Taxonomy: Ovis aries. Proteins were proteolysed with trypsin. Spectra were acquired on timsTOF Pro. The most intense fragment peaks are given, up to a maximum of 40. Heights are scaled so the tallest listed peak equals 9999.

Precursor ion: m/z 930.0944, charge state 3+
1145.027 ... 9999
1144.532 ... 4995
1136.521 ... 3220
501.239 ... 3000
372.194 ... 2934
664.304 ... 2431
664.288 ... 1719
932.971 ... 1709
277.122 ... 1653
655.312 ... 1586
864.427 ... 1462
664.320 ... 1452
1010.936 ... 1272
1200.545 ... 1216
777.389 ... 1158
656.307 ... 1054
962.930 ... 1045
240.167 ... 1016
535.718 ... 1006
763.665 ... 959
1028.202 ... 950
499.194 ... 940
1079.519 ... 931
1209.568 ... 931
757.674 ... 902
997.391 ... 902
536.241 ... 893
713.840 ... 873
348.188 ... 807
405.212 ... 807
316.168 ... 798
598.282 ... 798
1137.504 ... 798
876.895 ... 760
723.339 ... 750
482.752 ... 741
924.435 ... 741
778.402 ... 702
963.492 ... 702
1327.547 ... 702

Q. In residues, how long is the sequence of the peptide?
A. The peptide has 25 residues.

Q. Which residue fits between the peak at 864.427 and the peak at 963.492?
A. The two peaks differ by 99.065; this matches valine (V), residue mass 99.068.

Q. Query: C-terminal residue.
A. It is lysine (K).

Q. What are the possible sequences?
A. (-17.03)-QIFEPGLGMEHC(+57.02)DTLNVSLQMGSNK (almost certain, 99%)

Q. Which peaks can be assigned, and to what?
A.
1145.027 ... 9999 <y21++ iso1>
1144.532 ... 4995 <y21++>
1136.521 ... 3220 <?>
501.239 ... 3000 <b4>
372.194 ... 2934 <b3>
664.304 ... 2431 <y6>
664.288 ... 1719 <?>
932.971 ... 1709 <?>
277.122 ... 1653 <?>
655.312 ... 1586 <b6>
864.427 ... 1462 <y8>
664.320 ... 1452 <?>
1010.936 ... 1272 <y18++>
1200.545 ... 1216 <y22-NH3++>
777.389 ... 1158 <y7>
656.307 ... 1054 <?>
962.930 ... 1045 <b17++>
240.167 ... 1016 <?>
535.718 ... 1006 <?>
763.665 ... 959 <?>
1028.202 ... 950 <?>
499.194 ... 940 <?>
1079.519 ... 931 <?>
1209.568 ... 931 <?>
757.674 ... 902 <?>
997.391 ... 902 <?>
536.241 ... 893 <y5>
713.840 ... 873 <?>
348.188 ... 807 <y3>
405.212 ... 807 <y4>
316.168 ... 798 <?>
598.282 ... 798 <b5>
1137.504 ... 798 <?>
876.895 ... 760 <?>
723.339 ... 750 <?>
482.752 ... 741 <?>
924.435 ... 741 <precursor-NH3+++>
778.402 ... 702 <?>
963.492 ... 702 <y9>
1327.547 ... 702 <?>

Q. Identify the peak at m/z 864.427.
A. m/z 864.427 is assigned as y8, that is, the last 8 residues (SLQMGSNK), charge 1+.

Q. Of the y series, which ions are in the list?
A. y3, y4, y5, y6, y7, y8, y9, y18 and y21.

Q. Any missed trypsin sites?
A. No.

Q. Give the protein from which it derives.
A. Calponin-1 (CNN1, Q7YRL2), residues 227 to 251.